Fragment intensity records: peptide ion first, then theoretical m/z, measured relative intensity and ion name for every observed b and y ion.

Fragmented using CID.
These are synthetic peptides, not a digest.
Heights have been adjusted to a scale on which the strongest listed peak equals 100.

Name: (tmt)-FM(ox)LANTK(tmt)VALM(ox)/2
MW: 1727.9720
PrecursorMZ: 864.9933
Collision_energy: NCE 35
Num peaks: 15
377.239 9 b1
524.274 4 b2
637.358 9 b3
640.875 17 b7^2
690.410 48 b8^2
708.395 9 b4
725.928 61 b9^2
782.470 100 b10^2
806.501 9 y5
822.438 4 b5
907.548 4 y6
923.486 4 b6
1021.591 9 y7
1092.628 9 y8
1205.713 4 y9

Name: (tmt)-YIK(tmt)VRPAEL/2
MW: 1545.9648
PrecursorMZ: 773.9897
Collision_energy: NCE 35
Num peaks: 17
393.234 12 b1
429.234 4 y4
481.826 5 b4^2
506.318 7 b2
521.335 2 y7^2
559.876 41 b5^2
577.877 5 y8^2
585.336 8 y5
608.403 3 b6^2
643.921 10 b7^2
684.404 9 y6
708.442 100 b8^2
863.576 11 b3
962.644 8 b4
1041.662 15 y7
1118.745 4 b5
1154.746 16 y8

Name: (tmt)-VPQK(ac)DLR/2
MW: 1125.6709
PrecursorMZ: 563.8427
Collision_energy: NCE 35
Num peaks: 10
175.119 4 y1
288.203 69 y2
329.239 20 b1
362.731 1 b4^2
399.727 1 y6^2
554.350 6 b3
724.456 3 b4
798.447 55 y6
839.482 100 b5
952.567 4 b6

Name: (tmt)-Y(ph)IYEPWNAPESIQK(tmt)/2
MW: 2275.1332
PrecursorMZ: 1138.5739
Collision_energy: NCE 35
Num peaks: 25
376.276 7 y1
473.200 13 b1
504.334 8 y2
558.317 6 y8^2
586.284 10 b2
617.418 4 y3
704.450 14 y4
749.347 23 b3
833.493 2 y5
878.390 100 b4
902.478 2 y13^2
930.546 71 y6
975.443 4 b5
1001.583 27 y7
1115.626 19 y8
1161.522 7 b6
1275.565 24 b7
1301.705 4 y9
1346.602 42 b8
1398.758 86 y10
1527.800 8 y11
1572.697 7 b10
1690.864 8 y12
1803.948 4 y13
1900.872 5 b13

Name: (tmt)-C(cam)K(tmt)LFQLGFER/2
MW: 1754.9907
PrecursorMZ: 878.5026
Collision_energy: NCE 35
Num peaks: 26
304.162 2 y2
375.201 1 y6^2
390.201 11 b1
448.735 1 y7^2
451.230 3 y3
505.277 1 y8^2
508.251 26 y4
568.339 34 b5^2
621.336 28 y5
624.881 35 b6^2
653.391 51 b7^2
683.906 4 y9^2
726.926 21 b8^2
747.459 31 b2
749.394 28 y6
791.447 84 b9^2
860.543 78 b3
896.462 25 y7
1007.611 37 b4
1009.547 23 y8
1135.670 34 b5
1248.754 33 b6
1305.775 10 b7
1366.804 16 y9
1452.844 15 b8
1581.886 100 b9

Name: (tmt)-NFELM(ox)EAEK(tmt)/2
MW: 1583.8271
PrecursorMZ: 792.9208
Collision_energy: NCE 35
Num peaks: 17
344.213 37 b1
376.276 89 y1
491.282 31 b2
505.318 37 y2
576.355 100 y3
620.324 97 b3
621.318 20 y8^2
705.398 54 y4
733.408 63 b4
852.433 26 y5
880.444 26 b5
965.518 46 y6
1009.486 43 b6
1080.523 20 b7
1094.560 31 y7
1209.566 63 b8
1241.629 31 y8

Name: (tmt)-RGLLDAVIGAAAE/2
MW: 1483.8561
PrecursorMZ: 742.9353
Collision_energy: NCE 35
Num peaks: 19
386.271 3 b1
418.193 2 y5
428.266 9 b6^2
477.800 19 b7^2
531.277 5 y6
534.342 18 b8^2
556.377 2 b3
562.853 48 b9^2
598.372 85 b10^2
633.890 100 b11^2
669.461 70 b4
701.383 7 y8
784.488 51 b5
855.525 9 b6
954.593 27 b7
1067.677 20 b8
1124.699 6 b9
1195.736 9 b10
1266.773 5 b11

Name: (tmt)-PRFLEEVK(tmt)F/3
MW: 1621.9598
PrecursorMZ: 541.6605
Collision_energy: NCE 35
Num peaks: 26
166.086 5 y1
242.166 12 b2^2
262.176 2 y2^2
311.710 2 y3^2
315.700 5 b3^2
372.242 10 b4^2
376.231 25 y4^2
436.763 37 b5^2
440.753 15 y5^2
483.324 7 b2
497.295 12 y6^2
501.285 98 b6^2
523.344 100 y2
550.819 22 b7^2
622.413 39 y3
630.393 3 b3
648.879 3 y8^2
729.448 29 b8^2
743.477 5 b4
751.455 27 y4
872.519 5 b5
880.498 10 y5
993.582 3 y6
1001.562 10 b6
1100.630 7 b7
1140.650 3 y7

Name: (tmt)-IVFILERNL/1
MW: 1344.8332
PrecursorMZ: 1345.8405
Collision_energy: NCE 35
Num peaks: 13
402.246 13 y3
442.323 27 b2
531.289 3 y4
589.391 78 b3
644.373 6 y5
702.475 100 b4
757.457 8 y6
815.559 75 b5
904.525 8 y7
944.602 91 b6
1003.594 6 y8
1100.703 78 b7
1214.746 64 b8

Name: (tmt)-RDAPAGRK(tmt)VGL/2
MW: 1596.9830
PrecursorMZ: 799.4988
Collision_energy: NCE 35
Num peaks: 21
370.716 8 b5^2
386.271 13 b1
429.790 5 y6^2
477.278 1 b7^2
501.298 57 b2
513.835 2 y8^2
549.353 14 y9^2
572.335 5 b3
606.867 10 y10^2
645.450 9 y4
655.906 5 b8^2
669.388 1 b4
705.441 5 b9^2
733.951 13 b10^2
740.425 7 b5
858.572 3 y6
929.609 1 y7
953.548 3 b7
1026.662 12 y8
1097.699 100 y9
1212.726 18 y10

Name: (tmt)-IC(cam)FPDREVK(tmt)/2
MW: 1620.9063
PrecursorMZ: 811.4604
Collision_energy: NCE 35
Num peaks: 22
343.254 12 b1
376.276 18 y1
380.748 6 y4^2
475.344 20 y2
503.285 18 b2
509.771 4 b6^2
560.322 8 y7^2
574.292 6 b7^2
604.387 10 y3
623.826 6 b8^2
640.337 6 y8^2
650.353 18 b3
747.406 7 b4
760.488 100 y4
862.433 94 b5
875.515 2 y5
972.568 22 y6
1018.534 5 b6
1119.636 12 y7
1147.577 12 b7
1246.645 12 b8
1279.667 19 y8

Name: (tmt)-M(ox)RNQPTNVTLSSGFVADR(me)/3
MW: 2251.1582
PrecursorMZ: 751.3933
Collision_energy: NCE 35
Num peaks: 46
267.157 1 b2^2
304.162 2 y2
324.178 2 b3^2
375.199 6 y3
377.206 2 b1
383.198 1 y7^2
388.208 2 b4^2
426.714 1 y8^2
436.734 2 b5^2
474.267 7 y4
483.256 2 y9^2
487.258 6 b6^2
533.307 3 b2
544.279 27 b7^2
583.314 1 y11^2
593.814 22 b8^2
621.336 11 y5
640.336 2 y12^2
644.337 34 b9^2
647.350 3 b3
678.357 32 y6
690.859 5 y13^2
700.880 15 b10^2
739.386 19 y14^2
744.396 7 b11^2
765.389 28 y7
775.408 9 b4
787.912 10 b12^2
803.415 2 y15^2
816.422 15 b13^2
852.421 65 y8
860.437 1 y16^2
872.461 1 b5
889.956 23 b14^2
938.487 9 y17^2
939.491 19 b15^2
965.505 35 y9
973.509 3 b6
975.009 6 b16^2
1032.523 100 b17^2
1066.553 39 y10
1087.552 3 b7
1165.621 8 y11
1186.620 3 b8
1279.664 5 y12
1477.765 2 y14

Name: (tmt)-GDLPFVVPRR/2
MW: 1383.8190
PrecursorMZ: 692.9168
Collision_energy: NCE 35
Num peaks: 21
287.192 5 b1
331.220 1 y2
402.219 100 b2
428.273 7 y3
435.769 4 y7^2
492.311 30 y8^2
515.303 21 b3
527.341 5 y4
549.825 2 y9^2
605.861 32 b9^2
612.355 3 b4
626.410 5 y5
759.424 9 b5
773.478 2 y6
858.492 20 b6
870.531 20 y7
957.561 37 b7
983.615 67 y8
1054.613 1 b8
1098.642 2 y9
1210.715 73 b9

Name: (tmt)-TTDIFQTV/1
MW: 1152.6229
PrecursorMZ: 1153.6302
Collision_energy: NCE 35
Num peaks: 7
331.218 2 b1
432.266 5 b2
547.292 99 b3
660.377 54 b4
807.445 63 b5
935.504 100 b6
1036.551 55 b7